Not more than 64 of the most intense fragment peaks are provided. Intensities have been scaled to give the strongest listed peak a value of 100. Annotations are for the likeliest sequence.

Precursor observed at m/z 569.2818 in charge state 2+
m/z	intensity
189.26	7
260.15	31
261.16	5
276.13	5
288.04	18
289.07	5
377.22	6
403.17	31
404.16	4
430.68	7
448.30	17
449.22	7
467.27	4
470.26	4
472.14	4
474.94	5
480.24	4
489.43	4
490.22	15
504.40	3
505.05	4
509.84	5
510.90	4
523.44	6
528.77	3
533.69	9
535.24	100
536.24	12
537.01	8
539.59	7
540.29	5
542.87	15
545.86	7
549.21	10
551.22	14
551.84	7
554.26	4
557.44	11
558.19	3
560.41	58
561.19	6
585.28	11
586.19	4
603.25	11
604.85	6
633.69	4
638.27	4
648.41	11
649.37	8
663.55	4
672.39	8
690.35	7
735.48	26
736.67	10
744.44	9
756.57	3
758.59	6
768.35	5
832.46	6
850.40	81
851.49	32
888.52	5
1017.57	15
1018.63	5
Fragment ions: 535.24: y5, 850.40: y8, 560.41: parent-18^2, 851.49: y8 isotope, 260.15: a2, 403.17: b3, 735.48: y7, 288.04: b2, 448.30: y4, 490.22: b4, 536.24: y5 isotope, 603.25: b5, 585.28: b5-18, 648.41: y6, 736.67: y7 isotope, 672.39: b6-18, 690.35: b6, 449.22: y4 isotope, 832.46: y8-18, 377.22: y3, 276.13: y2, 404.16: b3 isotope, 472.14: b4-18, 586.19: b5-18 isotope
Putative peptide: C[+71.0371]LDSISATTR 75%; else other 25%
Precursor neutral mass: 1136.549 Da

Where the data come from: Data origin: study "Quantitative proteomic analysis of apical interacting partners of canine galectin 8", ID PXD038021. The sample was taken from Canis lupus familiaris. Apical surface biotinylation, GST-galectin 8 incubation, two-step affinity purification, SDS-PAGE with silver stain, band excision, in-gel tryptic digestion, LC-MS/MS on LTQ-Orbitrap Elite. Sample details: treatment: GST-galectin 8 pull-down; extract: apical biotinylation and two-step affinity purification. Digestion enzyme: trypsin. Precursors were fragmented using CID; instrument: LTQ Orbitrap Elite. Expect fragment mass errors of up to 0.5 m/z.